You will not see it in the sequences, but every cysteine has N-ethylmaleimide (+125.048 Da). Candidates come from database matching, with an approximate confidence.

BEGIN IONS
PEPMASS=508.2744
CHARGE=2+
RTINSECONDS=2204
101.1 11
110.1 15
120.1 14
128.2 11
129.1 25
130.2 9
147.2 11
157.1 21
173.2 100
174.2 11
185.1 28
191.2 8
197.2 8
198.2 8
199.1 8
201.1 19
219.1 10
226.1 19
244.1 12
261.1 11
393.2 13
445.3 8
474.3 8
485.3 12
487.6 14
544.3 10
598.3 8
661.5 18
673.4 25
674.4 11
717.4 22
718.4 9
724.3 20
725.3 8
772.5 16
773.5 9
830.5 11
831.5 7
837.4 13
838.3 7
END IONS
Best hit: (+42.01)-NSVEVALNK
Posterior probability: 0.85
Other contenders: none in contention
Chemical formula: C43H74N12O16
Calculated mass: 1014.5346 Da
Precursor mass error: -0.3 ppm
Order taken from the database: A6-L7
Matched peaks:
147.2 → y1 +K
261.1 → y2 +N
445.3 → y4 +AL
544.3 → y5 +V
673.4 → y6 +E
772.5 → y7 +V
157.1 → b1 +(+42.01)-N
244.1 → b2 +S
226.1 → b2-H2O
129.1 → a1 or y1-H2O
674.4 → y6 isotope
773.5 → y7 isotope

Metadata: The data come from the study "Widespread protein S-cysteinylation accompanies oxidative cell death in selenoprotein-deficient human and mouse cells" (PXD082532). Species listed for the study: Homo sapiens and Mus musculus. The sample: extract: in-gel tryptic digest. Proteins were cut into peptides with trypsin. These are HCD spectra acquired on Orbitrap Fusion Lumos. MS2 resolution: low (0.5 m/z tolerance).